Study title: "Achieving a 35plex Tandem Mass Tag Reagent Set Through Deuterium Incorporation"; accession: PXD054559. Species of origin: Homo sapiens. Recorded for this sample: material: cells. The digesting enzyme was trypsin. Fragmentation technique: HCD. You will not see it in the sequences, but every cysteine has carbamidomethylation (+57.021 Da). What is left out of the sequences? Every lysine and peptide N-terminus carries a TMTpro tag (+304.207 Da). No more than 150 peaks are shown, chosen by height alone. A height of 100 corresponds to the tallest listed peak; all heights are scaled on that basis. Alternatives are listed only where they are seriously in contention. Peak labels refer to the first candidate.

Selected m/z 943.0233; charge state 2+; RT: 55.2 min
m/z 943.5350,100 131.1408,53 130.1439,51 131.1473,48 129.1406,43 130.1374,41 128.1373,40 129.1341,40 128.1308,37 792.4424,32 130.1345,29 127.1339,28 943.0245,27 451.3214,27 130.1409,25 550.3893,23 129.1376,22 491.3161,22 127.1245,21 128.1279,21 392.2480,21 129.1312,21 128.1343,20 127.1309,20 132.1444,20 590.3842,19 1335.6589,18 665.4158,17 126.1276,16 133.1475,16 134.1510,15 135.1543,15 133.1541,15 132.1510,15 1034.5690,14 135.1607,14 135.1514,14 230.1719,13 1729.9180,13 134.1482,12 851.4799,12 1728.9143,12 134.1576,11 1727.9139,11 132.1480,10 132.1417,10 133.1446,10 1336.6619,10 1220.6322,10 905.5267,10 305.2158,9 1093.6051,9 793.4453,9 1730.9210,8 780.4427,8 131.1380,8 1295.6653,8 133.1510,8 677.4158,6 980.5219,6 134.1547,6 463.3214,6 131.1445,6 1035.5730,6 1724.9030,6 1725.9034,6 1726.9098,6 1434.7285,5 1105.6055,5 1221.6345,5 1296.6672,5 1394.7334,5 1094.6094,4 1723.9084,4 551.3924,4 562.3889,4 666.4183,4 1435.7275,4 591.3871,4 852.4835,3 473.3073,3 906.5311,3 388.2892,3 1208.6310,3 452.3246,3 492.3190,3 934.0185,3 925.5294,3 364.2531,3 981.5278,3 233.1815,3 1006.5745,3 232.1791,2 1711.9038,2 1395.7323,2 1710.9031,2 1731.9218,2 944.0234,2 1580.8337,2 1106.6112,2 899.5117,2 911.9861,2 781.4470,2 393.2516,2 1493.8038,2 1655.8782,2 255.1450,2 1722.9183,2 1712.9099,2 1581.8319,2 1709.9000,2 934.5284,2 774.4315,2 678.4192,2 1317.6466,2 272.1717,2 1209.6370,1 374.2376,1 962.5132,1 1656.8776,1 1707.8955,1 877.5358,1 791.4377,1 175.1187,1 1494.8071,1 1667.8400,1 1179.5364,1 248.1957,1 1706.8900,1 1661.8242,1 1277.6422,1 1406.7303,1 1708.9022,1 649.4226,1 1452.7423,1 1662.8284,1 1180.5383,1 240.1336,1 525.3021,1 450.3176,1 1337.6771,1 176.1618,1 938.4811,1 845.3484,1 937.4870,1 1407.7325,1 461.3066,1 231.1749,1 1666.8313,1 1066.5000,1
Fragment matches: 126.1276 reporter | 127.1245 reporter | 127.1309 reporter | 127.1339 reporter | 128.1279 reporter | 128.1308 reporter | 128.1343 reporter | 128.1373 reporter | 129.1312 reporter | 129.1341 reporter | 129.1376 reporter | 129.1406 reporter | 130.1345 reporter | 130.1374 reporter | 130.1409 reporter | 130.1439 reporter | 131.1380 reporter | 131.1408 reporter | 131.1445 reporter | 131.1473 reporter | 132.1417 reporter | 132.1444 reporter | 132.1480 reporter | 132.1510 reporter | 133.1446 reporter | 133.1475 reporter | 133.1510 reporter | 133.1541 reporter | 134.1482 reporter | 134.1510 reporter | 134.1547 reporter | 134.1576 reporter | 135.1514 reporter | 135.1543 reporter | 135.1607 reporter | 305.2158 tag ion | 364.2531 a1 | 392.2480 b1 | 393.2516 b1 iso1 | 451.3214 y1 | 452.3246 y1 iso1 | 463.3214 a2 | 473.3073 b2-H2O | 491.3161 b2 | 492.3190 b2 iso1 | 550.3893 y2 | 551.3924 y2 iso1 | 562.3889 a3 | 590.3842 b3 | 591.3871 b3 iso1 | 649.4226 a4 | 665.4158 y3 | 666.4183 y3 iso1 | 677.4158 b4 | 678.4192 b4 iso1 | 774.4315 b5-H2O | 780.4427 y4 | 781.4470 y4 iso1 | 792.4424 b5 | 793.4453 b5 iso1 | 851.4799 y5 | 852.4835 y5 iso1 | 877.5358 a6 | 905.5267 b6 | 906.5311 b6 iso1 | 934.0185 precursor-H2O²⁺ | 934.5284 precursor-H2O²⁺ iso1 | 943.0245 precursor²⁺ | 962.5132 y6-H2O | 980.5219 y6 | 981.5278 y6 iso1 | 1006.5745 a7 | 1034.5690 b7 | 1035.5730 b7 iso1 | 1093.6051 y7 | 1094.6094 y7 iso1 | 1105.6055 b8 | 1106.6112 b8 iso1 | 1208.6310 y8 | 1209.6370 y8 iso1 | 1220.6322 b9 | 1221.6345 b9 iso1 | 1295.6653 y9 | 1296.6672 y9 iso1 | 1317.6466 b10-H2O | 1335.6589 b10 | 1336.6619 b10 iso1 | 1394.7334 y10 | 1395.7323 y10 iso1 | 1406.7303 a11 | 1407.7325 a11 iso1 | 1434.7285 b11 | 1435.7275 b11 iso1 | 1493.8038 y11 | 1494.8071 y11 iso1
Likeliest peptide: SVVSDLEADDVK (confidence 99%)
Monoisotopic mass: 1884.0337 Da
Matched intensity: 83%
Cleavages seen: 11 of 11
From protein: DNA topoisomerase 2-alpha (TOP2A, P11388)
Position in protein: 1374-1385
Protein's organism: Homo sapiens
Observed mass: 1884.032 Da